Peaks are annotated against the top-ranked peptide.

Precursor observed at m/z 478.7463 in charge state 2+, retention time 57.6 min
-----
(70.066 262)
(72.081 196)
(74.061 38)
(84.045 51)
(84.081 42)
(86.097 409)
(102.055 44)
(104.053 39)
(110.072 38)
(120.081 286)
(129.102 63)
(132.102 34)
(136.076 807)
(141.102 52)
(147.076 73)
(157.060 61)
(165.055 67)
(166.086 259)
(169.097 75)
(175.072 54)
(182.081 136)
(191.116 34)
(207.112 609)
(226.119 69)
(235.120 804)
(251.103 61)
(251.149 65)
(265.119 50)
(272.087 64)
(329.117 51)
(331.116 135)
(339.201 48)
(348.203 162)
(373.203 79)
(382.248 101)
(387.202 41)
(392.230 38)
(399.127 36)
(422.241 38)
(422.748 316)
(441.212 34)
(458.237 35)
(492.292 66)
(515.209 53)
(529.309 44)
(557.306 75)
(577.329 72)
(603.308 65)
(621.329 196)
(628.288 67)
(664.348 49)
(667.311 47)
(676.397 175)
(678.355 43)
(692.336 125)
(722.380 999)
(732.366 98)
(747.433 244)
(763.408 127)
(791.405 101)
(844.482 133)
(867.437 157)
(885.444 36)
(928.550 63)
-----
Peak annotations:
72.081	immonium V
74.061	immonium T
84.045	immonium E-H2O
102.055	immonium E
120.081	immonium F
136.076	immonium Y
166.086	y_1
207.112	a_2
265.119	YT internal
387.202	b_7-H2O^2+
458.237	TERA internal
492.292	y_4
621.329	y_5
692.336	b_6
722.380	y_6
763.408	a_7
791.405	b_7
867.437	y_7-H2O
885.444	y_7
Proposed peptides:
1) AYTERAVF | 99%
Modifications: none
Formula: C44H65N11O13
Mass error: +1.8 ppm
Explained intensity: 47%
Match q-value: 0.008
Protein match: Vacuolar protein sorting-associated protein 18 homolog (VPS18, Q9P253)
Measured neutral mass: 955.478 Da
Another precursor seems to contribute: IPAVTRSTI/2 at m/z 479.29, with y_1 132.102, y_5 577.329, y_6 676.397, y_7 747.433, y_8 844.482

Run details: Sample organism: Homo sapiens. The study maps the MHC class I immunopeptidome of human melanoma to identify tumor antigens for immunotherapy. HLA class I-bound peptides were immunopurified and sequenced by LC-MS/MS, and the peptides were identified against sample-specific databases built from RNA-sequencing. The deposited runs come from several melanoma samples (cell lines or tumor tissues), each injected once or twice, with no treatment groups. The sample: extract: MHC class I immunoprecipitated peptides. Peptides analyzed as is, no protease digest. Run on orbitrap.